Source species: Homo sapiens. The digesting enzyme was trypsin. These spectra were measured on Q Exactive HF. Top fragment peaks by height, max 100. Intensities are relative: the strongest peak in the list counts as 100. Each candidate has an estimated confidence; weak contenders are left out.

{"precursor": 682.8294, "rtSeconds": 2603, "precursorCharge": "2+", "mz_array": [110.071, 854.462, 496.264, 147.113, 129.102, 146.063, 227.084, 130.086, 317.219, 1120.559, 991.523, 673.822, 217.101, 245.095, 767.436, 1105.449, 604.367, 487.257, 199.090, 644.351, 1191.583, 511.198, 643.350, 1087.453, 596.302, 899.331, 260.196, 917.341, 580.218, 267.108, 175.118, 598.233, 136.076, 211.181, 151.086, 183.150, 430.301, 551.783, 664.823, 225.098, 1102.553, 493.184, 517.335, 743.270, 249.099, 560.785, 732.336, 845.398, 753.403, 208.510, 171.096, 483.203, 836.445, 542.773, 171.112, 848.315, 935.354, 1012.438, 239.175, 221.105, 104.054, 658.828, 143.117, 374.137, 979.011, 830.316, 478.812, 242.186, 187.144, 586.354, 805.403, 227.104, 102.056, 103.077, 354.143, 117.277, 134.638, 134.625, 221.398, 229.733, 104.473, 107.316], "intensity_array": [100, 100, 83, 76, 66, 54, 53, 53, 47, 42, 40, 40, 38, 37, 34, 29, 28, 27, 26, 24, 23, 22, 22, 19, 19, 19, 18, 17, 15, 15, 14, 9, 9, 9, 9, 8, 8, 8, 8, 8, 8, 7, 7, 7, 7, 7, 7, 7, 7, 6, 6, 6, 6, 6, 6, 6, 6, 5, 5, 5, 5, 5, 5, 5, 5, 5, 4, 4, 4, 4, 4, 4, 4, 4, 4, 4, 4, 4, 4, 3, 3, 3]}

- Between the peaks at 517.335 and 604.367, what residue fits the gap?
  A residue mass of 87.032, that of serine (S), matches the observed gap of 87.032.

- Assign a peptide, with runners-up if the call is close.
  1) [Acetyl]-MAEHSYSSLGLK [strong]

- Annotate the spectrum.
  102.056 imm E
104.054 imm M
110.071 imm H
129.102 y1-H2O
130.086 y1-NH3
136.076 imm Y
143.117 int. LG-CO
146.063 a1
147.113 y1
171.112 int. LG
217.101 a2
225.098 int. HS
227.084 b2-H2O
242.186 y2-H2O
245.095 b2
249.099 int. EH-H2O
260.196 y2
267.108 int. EH
317.219 y3
354.143 int. EHS
374.137 b3
430.301 y4
483.203 a4
487.257 y9-H2O^2+
493.184 b4-H2O
496.264 y9^2+
511.198 b4
517.335 y5
551.783 y10-H2O^2+
560.785 y10^2+
580.218 b5-H2O
586.354 y6-H2O
596.302 y11^2+
598.233 b5
604.367 y6
673.822 p-H2O^2+
743.270 b6-H2O
767.436 y7
830.316 b7-H2O
836.445 y8-H2O
848.315 b7
854.462 y8
917.341 b8-H2O
935.354 b8
991.523 y9
1087.453 b10-H2O
1102.553 y10-H2O
1105.449 b10
1120.559 y10
1191.583 y11

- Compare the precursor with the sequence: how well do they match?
  Taking 682.8294 as the calculated m/z, the error equals 0.0 ppm.

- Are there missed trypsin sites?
  None present.

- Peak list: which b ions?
  b2, b3, b4, b5, b7, b8 and b10.